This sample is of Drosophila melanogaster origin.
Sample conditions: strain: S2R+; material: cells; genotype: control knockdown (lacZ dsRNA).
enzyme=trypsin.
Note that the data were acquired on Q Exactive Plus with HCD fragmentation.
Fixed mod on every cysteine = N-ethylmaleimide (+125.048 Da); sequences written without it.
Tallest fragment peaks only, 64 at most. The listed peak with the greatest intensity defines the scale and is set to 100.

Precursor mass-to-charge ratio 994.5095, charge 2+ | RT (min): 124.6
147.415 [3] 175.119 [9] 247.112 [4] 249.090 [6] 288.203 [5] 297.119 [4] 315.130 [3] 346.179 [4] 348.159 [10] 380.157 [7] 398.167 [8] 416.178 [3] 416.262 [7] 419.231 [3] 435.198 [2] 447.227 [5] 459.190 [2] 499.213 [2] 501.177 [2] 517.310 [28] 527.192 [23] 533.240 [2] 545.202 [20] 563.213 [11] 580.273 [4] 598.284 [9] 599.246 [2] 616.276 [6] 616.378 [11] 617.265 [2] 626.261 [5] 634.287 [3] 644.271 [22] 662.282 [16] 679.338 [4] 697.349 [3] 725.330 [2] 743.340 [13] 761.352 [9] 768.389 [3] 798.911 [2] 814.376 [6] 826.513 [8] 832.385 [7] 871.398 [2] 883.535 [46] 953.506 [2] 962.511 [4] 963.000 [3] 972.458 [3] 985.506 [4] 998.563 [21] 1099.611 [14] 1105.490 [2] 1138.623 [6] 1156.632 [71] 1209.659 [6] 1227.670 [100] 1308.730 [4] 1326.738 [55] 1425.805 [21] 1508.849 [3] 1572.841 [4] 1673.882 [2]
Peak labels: y1+ +R = 175.119, y2+ +I = 288.203, y3+ +Q = 416.262, y4+ +T = 517.310, y5+ +V = 616.378, y7+ +PI = 826.513, y8+ +G = 883.535, y9+ +D = 998.563, y10+ +T = 1099.611, y11+ +G = 1156.632, y12+ +A = 1227.670, y13+ +V = 1326.738, y14+ +V = 1425.805, y15+ +M[Oxidation] = 1572.841, y16+ +T = 1673.882, b3+ +EGQ = 315.130, b4+ +T = 416.178, b5+ +M[Oxidation] = 563.213, b6+ +V = 662.282, b7+ +V = 761.352, b8+ +A = 832.385, b11+ +GTD = 1105.490, y11-H2O+ = 1138.623, y12-H2O+ = 1209.659, y13-H2O+ = 1308.730, y15-CH4SO+ = 1508.849, b3-H2O+ = 297.119, b4-H2O+ = 398.167, b5-CH4SO+ = 499.213, b5-H2O+ = 545.202, b6-CH4SO+ = 598.284, b6-H2O+ = 644.271, b7-CH4SO+ = 697.349, b7-H2O+ = 743.340, b8-CH4SO+ = 768.389, b8-H2O+ = 814.376, b9-H2O+ = 871.398, a6+ = 634.287, p-CH4SO++ = 962.511, p-H2O++ = 985.506, internal M[Oxidation]V = 247.112, internal TM[Oxidation] = 249.090, internal M[Oxidation]VV = 346.179, internal TM[Oxidation]V = 348.159, internal TM[Oxidation]VV = 447.227
Proposed peptide: EGQTM[Oxidation]VVAGTDGPIVTQIR (prob. 0.99)
Calculated mass: 1987.0044 Da | Mass error: +0.0 ppm | Explained intensity: 88% | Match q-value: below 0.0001 | Precursor neutral mass: 1987.004 Da | Residues the ladder does not order: E1-Q3, P13-I14